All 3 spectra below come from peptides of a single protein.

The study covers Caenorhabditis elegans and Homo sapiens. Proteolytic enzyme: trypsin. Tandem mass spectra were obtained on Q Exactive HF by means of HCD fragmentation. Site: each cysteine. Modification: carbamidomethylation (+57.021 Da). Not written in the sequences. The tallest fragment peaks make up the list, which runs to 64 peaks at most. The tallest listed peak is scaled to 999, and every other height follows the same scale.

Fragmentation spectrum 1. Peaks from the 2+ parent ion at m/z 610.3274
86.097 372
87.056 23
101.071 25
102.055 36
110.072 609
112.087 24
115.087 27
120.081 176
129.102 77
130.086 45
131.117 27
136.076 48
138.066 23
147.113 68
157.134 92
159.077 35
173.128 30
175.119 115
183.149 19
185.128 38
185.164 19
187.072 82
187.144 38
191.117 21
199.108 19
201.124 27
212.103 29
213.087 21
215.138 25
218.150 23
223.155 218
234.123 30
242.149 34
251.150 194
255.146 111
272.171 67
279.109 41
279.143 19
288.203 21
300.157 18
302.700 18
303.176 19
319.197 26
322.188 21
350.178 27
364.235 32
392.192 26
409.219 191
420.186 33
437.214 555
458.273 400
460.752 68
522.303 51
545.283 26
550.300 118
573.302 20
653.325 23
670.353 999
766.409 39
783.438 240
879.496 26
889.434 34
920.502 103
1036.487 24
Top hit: DALHIPDSVPR
Probability correct: 99%
Identified fragments: 670.35 [y6]; 110.07 [immonium H]; 437.21 [b4]; 458.27 [y4]; 86.10 [immonium L/I]; 783.44 [y7]; 223.16 [internal LH-CO]; 251.15 [internal LH]; 409.22 [a4]; 550.30 [b5]; 175.12 [y1]; 255.15 [y2-NH3]; 920.50 [y8]; 157.13 [internal AL-CO]; 187.07 [b2]; 460.75 [y8²⁺]; 272.17 [y2]; 522.30 [a5]; 766.41 [y7-NH3]; 185.13 [internal AL]; 159.08 [a2]; 364.24 [internal LHI]; 112.09 [immonium R-NH3]; 653.33 [y6-NH3]; 213.09 [internal PD]; 322.19 [internal ALH]; 573.30 [y5]; 300.16 [b3]

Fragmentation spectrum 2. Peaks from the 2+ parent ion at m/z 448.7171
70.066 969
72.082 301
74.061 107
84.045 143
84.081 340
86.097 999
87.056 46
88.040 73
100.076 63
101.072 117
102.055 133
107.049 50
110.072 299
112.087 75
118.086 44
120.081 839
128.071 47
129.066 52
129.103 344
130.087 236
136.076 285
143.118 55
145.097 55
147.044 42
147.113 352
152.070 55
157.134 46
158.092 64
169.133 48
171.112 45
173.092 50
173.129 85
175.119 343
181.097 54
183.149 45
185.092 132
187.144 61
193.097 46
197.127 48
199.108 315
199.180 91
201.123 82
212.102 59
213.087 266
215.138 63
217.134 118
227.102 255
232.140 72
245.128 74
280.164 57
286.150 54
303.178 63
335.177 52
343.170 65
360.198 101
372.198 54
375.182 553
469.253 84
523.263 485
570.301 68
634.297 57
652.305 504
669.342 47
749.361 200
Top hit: FPEYQGR
Probability correct: 99%
Identified fragments: 70.07 [immonium P]; 120.08 [immonium F]; 375.18 [y6²⁺]; 652.31 [y5]; 523.26 [y4]; 175.12 [y1]; 199.11 [internal PE-CO]; 136.08 [immonium Y]; 227.10 [internal PE]; 749.36 [y6]; 84.05 [immonium E-H2O]; 102.06 [immonium E]; 217.13 [a2]; 101.07 [immonium Q]; 360.20 [y3]; 112.09 [immonium R-NH3]; 245.13 [b2]; 232.14 [y2]; 343.17 [y3-NH3]; 158.09 [y1-NH3]; 634.30 [y5-H2O]

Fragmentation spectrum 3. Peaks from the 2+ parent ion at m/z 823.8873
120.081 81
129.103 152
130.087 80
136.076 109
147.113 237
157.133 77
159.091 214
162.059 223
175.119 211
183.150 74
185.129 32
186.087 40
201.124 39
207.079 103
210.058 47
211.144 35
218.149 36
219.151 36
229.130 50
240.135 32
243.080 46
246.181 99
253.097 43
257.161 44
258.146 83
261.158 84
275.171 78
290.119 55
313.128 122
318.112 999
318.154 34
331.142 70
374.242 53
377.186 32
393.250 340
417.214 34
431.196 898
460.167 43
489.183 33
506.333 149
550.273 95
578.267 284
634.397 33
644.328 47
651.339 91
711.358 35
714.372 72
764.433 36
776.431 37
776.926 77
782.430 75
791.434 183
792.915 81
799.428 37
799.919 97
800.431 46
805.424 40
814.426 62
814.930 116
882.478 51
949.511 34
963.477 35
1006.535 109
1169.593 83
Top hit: GSWM(ox)YGGQIGGYVQK
Probability correct: 99%
Identified fragments: 147.11 [y1]; 159.09 [immonium W]; 129.10 [y1-H2O]; 313.13 [b3-H2O]; 1006.54 [y10]; 136.08 [immonium Y]; 651.34 [y6]; 258.15 [y2-NH3]; 1169.59 [y11]; 130.09 [y1-NH3]; 275.17 [y2]; 331.14 [b3]; 374.24 [y3]; 257.16 [y2-H2O]; 460.17 [b4-H2O]; 764.43 [y7]; 949.51 [y9]

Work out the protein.
Carboxypeptidase (ctsa-2, Q94269, Caenorhabditis elegans).